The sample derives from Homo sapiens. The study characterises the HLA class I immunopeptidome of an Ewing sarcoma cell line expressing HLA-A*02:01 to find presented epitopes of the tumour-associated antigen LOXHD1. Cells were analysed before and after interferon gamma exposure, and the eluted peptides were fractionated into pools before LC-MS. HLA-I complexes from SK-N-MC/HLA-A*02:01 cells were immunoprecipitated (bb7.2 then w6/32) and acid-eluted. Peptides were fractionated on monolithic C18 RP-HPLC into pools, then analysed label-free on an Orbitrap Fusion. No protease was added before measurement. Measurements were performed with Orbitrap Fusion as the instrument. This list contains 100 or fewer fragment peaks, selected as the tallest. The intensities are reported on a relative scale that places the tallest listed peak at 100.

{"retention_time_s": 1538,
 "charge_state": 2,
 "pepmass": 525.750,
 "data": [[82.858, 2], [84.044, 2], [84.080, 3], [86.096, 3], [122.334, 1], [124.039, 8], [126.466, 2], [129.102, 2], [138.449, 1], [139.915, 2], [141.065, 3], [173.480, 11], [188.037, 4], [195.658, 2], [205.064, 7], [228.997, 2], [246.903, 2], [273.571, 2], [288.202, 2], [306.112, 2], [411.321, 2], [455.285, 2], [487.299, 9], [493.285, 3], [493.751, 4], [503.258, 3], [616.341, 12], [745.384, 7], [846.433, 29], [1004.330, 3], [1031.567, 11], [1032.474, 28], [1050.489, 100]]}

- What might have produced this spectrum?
  GM(+15.99)TEEAQRL - 0.99

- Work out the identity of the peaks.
  288.20 is y2 +RL, 487.30 is y4 +AQ, 616.34 is y5 +E, 745.38 is y6 +E, 846.43 is y7 +T, 205.06 is b2 +GM(+15.99), 306.11 is b3 +T, 141.07 is b2-64, 493.75 is prec-64^2, 1050.49 is prec, 84.04 is Imm-E-18, 86.10 is Imm-L/I

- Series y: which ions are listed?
  y2, y4, y5, y6 and y7.

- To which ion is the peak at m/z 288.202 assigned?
  m/z 288.202: y2, the last 2 residues (RL), charge 1+.